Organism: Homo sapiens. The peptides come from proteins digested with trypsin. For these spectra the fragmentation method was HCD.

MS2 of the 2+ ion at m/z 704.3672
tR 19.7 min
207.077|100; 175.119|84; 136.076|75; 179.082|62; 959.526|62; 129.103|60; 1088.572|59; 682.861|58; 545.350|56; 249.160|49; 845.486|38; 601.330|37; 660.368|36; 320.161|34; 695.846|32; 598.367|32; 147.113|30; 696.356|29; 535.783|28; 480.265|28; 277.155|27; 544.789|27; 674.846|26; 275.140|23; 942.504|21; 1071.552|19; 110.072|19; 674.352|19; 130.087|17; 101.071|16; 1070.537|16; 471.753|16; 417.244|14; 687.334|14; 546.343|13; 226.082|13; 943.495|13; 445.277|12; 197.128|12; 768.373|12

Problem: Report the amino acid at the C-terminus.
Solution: The residue is arginine (R).

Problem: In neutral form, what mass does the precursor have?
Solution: Mass (neutral) 1406.720 Da, computed as (m/z − 1.00728) × 2.

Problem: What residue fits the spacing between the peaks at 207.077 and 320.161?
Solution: Observed 113.084, residue mass 113.084, matched to leucine or isoleucine (L/I).

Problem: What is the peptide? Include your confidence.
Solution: [Carbamyl]-YLENGKDKLER
Conf.: high

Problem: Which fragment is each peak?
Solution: 175.119 y1, 417.244 y3, 660.368 y5, 845.486 y7, 959.526 y8, 480.265 y8++, 1088.572 y9, 544.789 y9++, 601.330 y10++, 207.077 b1, 320.161 b2, 942.504 y8-NH3, 471.753 y8-NH3++, 1071.552 y9-NH3, 535.783 y9-H2O++, 179.082 a1, 695.846 prec-NH3++, 136.076 Imm-Y

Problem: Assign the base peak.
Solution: For m/z 207.077, the assignment is b1: the first residue (Y), charge 1+.